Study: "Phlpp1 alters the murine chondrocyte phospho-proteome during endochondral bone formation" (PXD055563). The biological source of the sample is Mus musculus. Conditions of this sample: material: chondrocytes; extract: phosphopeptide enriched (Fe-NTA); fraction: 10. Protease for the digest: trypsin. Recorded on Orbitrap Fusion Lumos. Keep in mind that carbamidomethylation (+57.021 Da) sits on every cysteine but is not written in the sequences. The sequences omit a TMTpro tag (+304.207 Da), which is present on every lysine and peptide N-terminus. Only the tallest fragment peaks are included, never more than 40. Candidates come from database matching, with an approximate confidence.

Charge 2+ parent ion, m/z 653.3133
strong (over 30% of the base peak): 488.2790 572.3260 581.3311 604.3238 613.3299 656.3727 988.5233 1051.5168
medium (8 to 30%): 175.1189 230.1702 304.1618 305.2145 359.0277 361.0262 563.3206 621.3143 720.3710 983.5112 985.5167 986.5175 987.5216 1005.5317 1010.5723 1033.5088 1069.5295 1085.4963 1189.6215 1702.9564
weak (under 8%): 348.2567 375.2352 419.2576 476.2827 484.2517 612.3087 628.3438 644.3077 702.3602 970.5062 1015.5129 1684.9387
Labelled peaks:
175.1189,y1+ +R
375.2352,y3+ +IS
476.2827,y4+ +T
720.3710,y6+ +PM[Oxidation]
419.2576,b1+ +N
656.3727,y6-CH4SO+
702.3602,y6-H2O+
488.2790,b2-H3PO4+
604.3238,precursor-H3PO4++
621.3143,precursor-CH4SO++
644.3077,precursor-H2O++
305.2145,tag ion
Top candidate: NS[Phospho]PM[Oxidation]TISR [99%]
Molecular formula: C44[13C]7H90N13[15N]2O20PS
Monoisotopic mass: 1304.6120 Da
Precursor mass error: +0.0 ppm
Matched intensity: 30%
Source protein: Telomeric repeat-binding factor 2 (Terf2, O35144)
Position in protein: 398-405
Species: Mus musculus
Neutral mass: 1304.612 Da